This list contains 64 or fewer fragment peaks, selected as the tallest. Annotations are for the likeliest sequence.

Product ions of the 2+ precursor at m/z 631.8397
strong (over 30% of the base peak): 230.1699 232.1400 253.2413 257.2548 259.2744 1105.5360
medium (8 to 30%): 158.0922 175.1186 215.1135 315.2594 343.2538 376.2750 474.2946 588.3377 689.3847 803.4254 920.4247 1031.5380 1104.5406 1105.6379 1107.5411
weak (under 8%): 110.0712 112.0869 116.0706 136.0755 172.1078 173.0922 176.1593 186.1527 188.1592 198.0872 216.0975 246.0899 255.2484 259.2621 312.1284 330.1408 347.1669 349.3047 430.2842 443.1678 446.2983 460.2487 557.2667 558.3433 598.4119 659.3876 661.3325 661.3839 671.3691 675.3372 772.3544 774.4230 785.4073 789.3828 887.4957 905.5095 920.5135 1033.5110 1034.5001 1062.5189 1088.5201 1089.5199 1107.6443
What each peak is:
mz,ion
175.1186,y1+
232.1400,y2+
347.1669,y3+
460.2487,y4+
675.3372,y6+
789.3828,y7+
920.4247,y8+
343.2538,b1+
474.2946,b2+
588.3377,b3+
689.3847,b4+
803.4254,b5+
1031.5380,b7+
158.0922,y1-NH3+
215.1135,y2-NH3+
330.1408,y3-NH3+
557.2667,y5-NH3+
772.3544,y7-NH3+
671.3691,b4-H2O+
315.2594,a1+
446.2983,a2+
112.0869,imm(R-NH3)
230.1699,intact tag
Best hit: (+229.16)-IMNTNIDGR
ID confidence: 0.99
Mods: a TMT 6/10/11-plex tag on the N-terminus; Formula: C49[13C]4H92N15[15N]O17S; Calculated monoisotopic mass: 1261.6652 Da; Mass error: -0.2 ppm; Matched intensity: 40%; Bonds covered: 8 of 8; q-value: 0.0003; Organism: Mytilus galloprovincialis; Order not shown by the fragments: none

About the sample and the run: Sample origin: Mytilus galloprovincialis. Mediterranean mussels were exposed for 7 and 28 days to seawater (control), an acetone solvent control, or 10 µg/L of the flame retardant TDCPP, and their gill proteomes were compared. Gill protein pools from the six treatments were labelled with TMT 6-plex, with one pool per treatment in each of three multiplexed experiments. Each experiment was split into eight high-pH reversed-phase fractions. Experimental condition: run type: fraction series; material: gills; mixed conditions: control, solvent control (acetone) and TDCPP 10 µg/L at 7 and 28 days; extract: high pH reversed-phase peptide fraction; fraction: fraction 5. The digestion used trypsin. The measurements were made on LTQ Orbitrap Elite.